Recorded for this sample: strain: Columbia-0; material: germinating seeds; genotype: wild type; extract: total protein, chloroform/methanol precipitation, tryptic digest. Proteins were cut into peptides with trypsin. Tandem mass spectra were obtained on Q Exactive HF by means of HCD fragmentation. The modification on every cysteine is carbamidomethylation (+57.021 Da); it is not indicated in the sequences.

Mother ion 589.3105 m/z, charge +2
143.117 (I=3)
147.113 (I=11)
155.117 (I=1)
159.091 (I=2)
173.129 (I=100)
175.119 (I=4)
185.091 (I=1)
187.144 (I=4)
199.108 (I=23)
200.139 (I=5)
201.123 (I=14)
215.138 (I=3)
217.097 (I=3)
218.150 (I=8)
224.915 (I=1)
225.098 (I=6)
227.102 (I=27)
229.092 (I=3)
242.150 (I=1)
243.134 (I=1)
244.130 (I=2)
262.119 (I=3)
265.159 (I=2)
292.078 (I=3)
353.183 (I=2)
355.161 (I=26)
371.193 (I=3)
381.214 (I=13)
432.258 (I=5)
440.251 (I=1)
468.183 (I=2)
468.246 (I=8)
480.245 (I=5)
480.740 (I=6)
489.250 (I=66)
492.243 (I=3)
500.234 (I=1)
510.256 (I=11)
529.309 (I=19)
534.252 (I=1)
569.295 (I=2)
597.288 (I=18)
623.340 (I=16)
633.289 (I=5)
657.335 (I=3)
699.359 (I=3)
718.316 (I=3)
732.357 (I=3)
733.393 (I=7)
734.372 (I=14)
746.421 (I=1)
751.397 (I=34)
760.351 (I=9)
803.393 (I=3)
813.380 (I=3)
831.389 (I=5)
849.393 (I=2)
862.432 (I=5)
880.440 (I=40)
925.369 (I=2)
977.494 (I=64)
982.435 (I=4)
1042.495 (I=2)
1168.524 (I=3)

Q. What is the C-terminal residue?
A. It is lysine (K).

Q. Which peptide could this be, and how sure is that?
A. TVPEQLEYAK [99%]

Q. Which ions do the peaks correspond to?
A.
147.113 → y1 +K
218.150 → y2 +A
381.214 → y3 +Y
510.256 → y4 +E
623.340 → y5 +L
751.397 → y6 +Q
880.440 → y7 +E
977.494 → y8 +P
489.250 → y8 2+
201.123 → b2 +TV
200.139 → y2-H2O
492.243 → y4-H2O
733.393 → y6-H2O
734.372 → y6-NH3
862.432 → y7-H2O
480.245 → y8-H2O 2+
480.740 → y8-NH3 2+
173.129 → a2
199.108 → int. PE-CO
215.138 → int. LE-CO
227.102 → int. PE
242.150 → int. QL
243.134 → int. LE
353.183 → int. EQL-H2O
355.161 → int. PEQ
371.193 → int. EQL
468.246 → int. PEQL
500.234 → int. EQLE
534.252 → int. QLEY
597.288 → int. PEQLE
760.351 → int. PEQLEY

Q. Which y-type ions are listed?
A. y1, y2, y3, y4, y5, y6, y7 and y8.

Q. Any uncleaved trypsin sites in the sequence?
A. None present.

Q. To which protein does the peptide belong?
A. Oleosin 21.2 kDa (At5g40420, Q39165), residues 137 to 146.